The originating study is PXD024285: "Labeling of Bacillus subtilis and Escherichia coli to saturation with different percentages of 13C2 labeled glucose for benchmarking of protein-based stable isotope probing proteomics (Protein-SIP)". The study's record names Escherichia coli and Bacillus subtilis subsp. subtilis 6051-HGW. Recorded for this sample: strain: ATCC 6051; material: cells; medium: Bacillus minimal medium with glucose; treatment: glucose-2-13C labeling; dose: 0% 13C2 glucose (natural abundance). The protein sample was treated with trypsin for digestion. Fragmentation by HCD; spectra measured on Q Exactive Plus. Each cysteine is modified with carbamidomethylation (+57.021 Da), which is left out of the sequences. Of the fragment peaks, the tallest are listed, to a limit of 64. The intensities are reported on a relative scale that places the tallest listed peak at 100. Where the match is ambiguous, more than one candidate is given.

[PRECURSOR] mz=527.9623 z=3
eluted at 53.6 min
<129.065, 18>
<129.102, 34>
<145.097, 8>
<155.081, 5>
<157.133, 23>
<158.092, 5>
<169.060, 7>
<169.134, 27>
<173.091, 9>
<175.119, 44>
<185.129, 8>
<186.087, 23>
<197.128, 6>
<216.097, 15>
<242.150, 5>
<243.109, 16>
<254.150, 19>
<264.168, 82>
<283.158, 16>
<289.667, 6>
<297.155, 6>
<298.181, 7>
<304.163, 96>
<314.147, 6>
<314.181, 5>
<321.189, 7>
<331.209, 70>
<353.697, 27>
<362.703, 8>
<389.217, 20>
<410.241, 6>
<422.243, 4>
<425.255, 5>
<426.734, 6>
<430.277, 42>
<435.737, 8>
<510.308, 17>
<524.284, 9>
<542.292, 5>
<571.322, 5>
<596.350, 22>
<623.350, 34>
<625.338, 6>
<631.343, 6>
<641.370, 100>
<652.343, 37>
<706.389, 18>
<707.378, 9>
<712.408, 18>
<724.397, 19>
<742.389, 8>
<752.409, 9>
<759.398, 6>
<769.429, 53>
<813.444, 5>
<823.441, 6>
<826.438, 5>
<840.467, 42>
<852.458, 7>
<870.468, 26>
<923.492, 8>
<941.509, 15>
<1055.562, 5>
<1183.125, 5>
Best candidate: EGLKNVTAGANPVGVR, high
PTMs: none; Calculated monoisotopic mass: 1580.8635 Da; Precursor mass error: +1.0 ppm; Backbone bonds with an ion: 9 of 15; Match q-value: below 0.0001; Neutral mass: 1580.865 Da
Assignments:
| m/z | ion |
|---|---|
| 175.119 | y1 |
| 331.209 | y3 |
| 430.277 | y4 |
| 264.168 | y5^2+ |
| 712.408 | y7 |
| 769.429 | y8 |
| 840.467 | y9 |
| 542.292 | b5 |
| 813.444 | b8 |
| 870.468 | b9 |
| 435.737 | b9^2+ |
| 941.509 | b10 |
| 158.092 | y1-NH3 |
| 314.181 | y3-NH3 |
| 510.308 | y5-NH3 |
| 752.409 | y8-NH3 |
| 823.441 | y9-NH3 |
| 169.060 | b2-H2O |
| 410.241 | b4-H2O |
| 524.284 | b5-H2O |
| 623.350 | b6-H2O |
| 724.397 | b7-H2O |
| 362.703 | b7-H2O^2+ |
| 852.458 | b9-H2O |
| 426.734 | b9-H2O^2+ |
| 923.492 | b10-H2O |
| 129.065 | int. AG |
| 145.097 | int. TA-CO |
| 155.081 | int. TA-H2O |
| 169.134 | int. PV-CO |
| 173.091 | int. TA |
| 186.087 | int. AN |
| 197.128 | int. PV |
| 243.109 | int. GAN |
| 254.150 | int. PVG |
| 314.147 | int. AGAN |